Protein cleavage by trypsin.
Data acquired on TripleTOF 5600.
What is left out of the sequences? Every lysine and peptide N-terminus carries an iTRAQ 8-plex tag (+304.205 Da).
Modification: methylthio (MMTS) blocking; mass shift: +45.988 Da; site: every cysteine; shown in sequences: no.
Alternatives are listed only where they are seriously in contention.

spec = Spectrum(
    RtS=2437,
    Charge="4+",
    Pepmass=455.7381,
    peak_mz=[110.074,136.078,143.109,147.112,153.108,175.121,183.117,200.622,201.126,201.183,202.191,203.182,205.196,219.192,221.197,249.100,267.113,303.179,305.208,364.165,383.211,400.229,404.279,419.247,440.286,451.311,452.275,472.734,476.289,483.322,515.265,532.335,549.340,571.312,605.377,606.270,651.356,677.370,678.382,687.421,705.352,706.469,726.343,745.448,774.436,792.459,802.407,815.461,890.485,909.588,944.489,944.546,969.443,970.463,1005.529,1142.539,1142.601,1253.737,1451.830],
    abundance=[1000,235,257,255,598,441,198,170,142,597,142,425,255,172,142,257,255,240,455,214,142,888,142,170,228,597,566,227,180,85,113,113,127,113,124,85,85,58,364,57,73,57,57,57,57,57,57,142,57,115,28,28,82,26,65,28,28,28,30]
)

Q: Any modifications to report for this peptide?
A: No, nothing to report.

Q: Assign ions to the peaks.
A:
- 175.121: y(1) +R
- 303.179: y(2) +Q
- 400.229: y(3) +P
- 200.622: y(3)^2
- 515.265: y(4) +D
- 1142.539: y(9)
- 452.275: b(1) +F
- 549.340: b(2) +P
- 678.382: b(3) +E
- 944.489: b(5) +HE
- 472.734: b(5)^2
- 383.211: y(3)-NH3
- 364.165: internal-PEH
- 110.074: imm(H)

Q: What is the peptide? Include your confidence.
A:
#1 FPEHELTFDPQR (prob. 99%)

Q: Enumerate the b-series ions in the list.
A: b1, b2, b3 and b5.

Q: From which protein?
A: Hypoxia up-regulated protein 1 (HYOU1, Q9Y4L1), residues 120 to 131.

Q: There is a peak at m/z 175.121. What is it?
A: m/z 175.121 is identified as y(1), representing the last residue (R), charge 1+.